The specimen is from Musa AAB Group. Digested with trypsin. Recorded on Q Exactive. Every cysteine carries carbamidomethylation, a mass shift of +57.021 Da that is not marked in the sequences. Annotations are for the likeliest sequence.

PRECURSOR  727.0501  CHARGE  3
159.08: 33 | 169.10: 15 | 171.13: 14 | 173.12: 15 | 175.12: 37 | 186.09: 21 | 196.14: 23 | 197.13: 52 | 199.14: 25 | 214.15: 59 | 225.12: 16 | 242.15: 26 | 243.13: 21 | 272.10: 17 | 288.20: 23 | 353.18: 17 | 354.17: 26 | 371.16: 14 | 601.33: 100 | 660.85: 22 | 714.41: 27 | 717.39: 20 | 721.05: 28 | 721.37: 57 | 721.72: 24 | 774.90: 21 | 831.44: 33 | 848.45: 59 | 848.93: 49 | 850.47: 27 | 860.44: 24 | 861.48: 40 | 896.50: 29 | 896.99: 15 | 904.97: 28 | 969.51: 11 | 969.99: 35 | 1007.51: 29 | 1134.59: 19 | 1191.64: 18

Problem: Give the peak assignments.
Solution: 175.12 y1+ +R; 601.33 y5+; 714.41 y6+ +L; 861.48 y7+ +F; 1191.64 y10+ +SDK; 660.85 y11++ +E; 717.39 y12++ +L; 774.90 y13++ +D; 904.97 y15++ +IF; 969.51 y16++ +E; 242.15 b2+ +QI; 225.12 b2-NH3+; 353.18 b3-H2O+; 354.17 b3-NH3+; 214.15 a2+; 721.05 precursor-H2O+++; 721.37 precursor-NH3+++; 197.13 int. PV; 243.13 int. IE

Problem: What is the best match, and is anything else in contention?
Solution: QIEIFDLESDKFLPVTER (prob. 98%)

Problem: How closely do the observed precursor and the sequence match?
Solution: Theoretical m/z 727.0476; mass error +3.5 ppm.

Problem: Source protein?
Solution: (wild Malaysian banana) hypothetical protein (GSMUA_20760.1, A0A804L483, Musa acuminata), residues 272 to 289 (not unique: other genes encoding it, 1).

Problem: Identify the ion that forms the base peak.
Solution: m/z 601.33 is y5+: the last 5 residues (PVTER), charge 1+.